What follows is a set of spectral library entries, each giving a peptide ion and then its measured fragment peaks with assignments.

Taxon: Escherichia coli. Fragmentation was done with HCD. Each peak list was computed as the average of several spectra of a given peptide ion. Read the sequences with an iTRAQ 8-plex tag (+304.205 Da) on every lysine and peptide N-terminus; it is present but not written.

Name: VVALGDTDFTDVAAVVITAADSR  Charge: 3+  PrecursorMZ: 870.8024
[101.072, 12],
[102.056, 11],
[104.054, 13],
[110.073, 14],
[136.077, 20],
[145.101, 10],
[147.110, 11],
[166.103, 16],
[171.114, 14] [int. VA],
[175.121, 28] [y1],
[187.109, 10],
[199.109, 11],
[201.185, 25],
[217.083, 14] [int. DT],
[219.195, 26],
[242.152, 10] [int. ALG],
[259.095, 32],
[261.102, 15],
[262.153, 100] [y2],
[305.212, 20] [tag ion],
[323.223, 10],
[346.143, 11] [int. TDF-H2O],
[364.154, 11] [int. TDF],
[404.282, 61] [b1],
[451.318, 24],
[503.351, 45] [b2],
[519.259, 19] [y5],
[574.389, 45] [b3],
[620.307, 31] [y6],
[662.363, 12],
[687.474, 45] [b4],
[710.870, 10],
[733.390, 37] [y7],
[744.495, 11] [b5],
[832.461, 50] [y8],
[931.530, 33] [y9],
[1002.569, 35] [y10],
[1074.605, 19],
[1075.602, 57] [b8],
[1439.744, 14]
Probability correct: 0.99

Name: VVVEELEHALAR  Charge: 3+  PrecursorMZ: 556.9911
[102.056, 68] [immonium E],
[110.072, 90] [immonium H],
[129.067, 28],
[136.076, 40],
[145.100, 23],
[147.109, 17],
[153.109, 19],
[162.096, 20],
[163.099, 58],
[163.112, 17],
[166.102, 52],
[171.077, 42],
[175.120, 66] [y1],
[189.089, 42],
[194.126, 21],
[201.125, 27] [int. VE-CO],
[201.184, 21],
[217.083, 40],
[219.194, 19],
[229.118, 19] [int. VE],
[259.094, 32] [int. EE],
[284.173, 34] [y5^2],
[305.211, 26] [tag ion],
[332.111, 46],
[404.280, 100] [b1],
[430.279, 50] [y4],
[439.232, 18],
[451.316, 18],
[503.349, 68] [b2],
[552.317, 42],
[567.339, 54] [y5],
[602.416, 30] [b3],
[667.347, 39],
[696.381, 33] [y6],
[731.461, 24] [b4],
[809.461, 16] [y7],
[860.504, 17] [b5],
[896.456, 22],
[938.510, 18] [y8],
[1067.544, 15] [y9]
Probability correct: 0.99

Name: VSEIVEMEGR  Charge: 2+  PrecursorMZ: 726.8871
[102.056, 18] [immonium E],
[110.072, 55],
[136.077, 20],
[139.088, 20],
[141.103, 26],
[143.101, 31],
[145.101, 43],
[145.111, 13],
[147.109, 30],
[149.118, 17],
[157.098, 13],
[158.094, 18] [y1-NH3],
[161.112, 16],
[163.099, 22],
[163.112, 28],
[165.119, 19],
[166.103, 36],
[175.120, 48] [y1],
[193.114, 22],
[201.184, 100],
[203.185, 22],
[205.192, 29],
[219.195, 64],
[221.196, 14],
[223.202, 17],
[232.142, 43] [y2],
[259.095, 31],
[305.212, 35] [tag ion],
[323.223, 25],
[343.186, 17],
[404.281, 47] [b1],
[451.319, 37],
[456.273, 13],
[492.228, 17] [y4],
[548.372, 15],
[620.359, 18] [b3],
[1049.501, 53] [y9],
[1148.571, 62],
[1310.675, 17],
[1312.691, 13]
Probability correct: 0.99

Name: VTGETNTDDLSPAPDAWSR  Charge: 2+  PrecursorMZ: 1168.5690
[139.088, 16],
[141.094, 13],
[143.101, 21],
[145.101, 15],
[145.111, 10],
[147.110, 16],
[149.118, 14],
[175.120, 26] [y1],
[201.185, 23],
[203.186, 9],
[205.192, 11],
[219.195, 14],
[223.203, 8],
[262.152, 9] [y2],
[284.126, 11] [int. APD],
[304.228, 11],
[305.211, 28] [tag ion],
[376.286, 21] [a1],
[404.281, 100] [b1],
[505.329, 14] [b2],
[519.272, 85] [y4],
[562.352, 9] [b3],
[691.396, 19] [b4],
[721.336, 11],
[731.353, 20] [y6],
[899.444, 31] [y8],
[986.479, 15] [y9],
[1099.563, 44] [y10],
[1122.560, 8] [b8],
[1160.071, 10] [p-NH3^2],
[1214.589, 24] [y11],
[1237.596, 16] [b9],
[1617.853, 9],
[1645.761, 9] [y15],
[1831.810, 10] [y17],
[1832.831, 14] [y17 isotope],
[1932.876, 23] [y18],
[1933.869, 33] [y18 isotope],
[2031.966, 17],
[2032.943, 20]
Probability correct: 0.99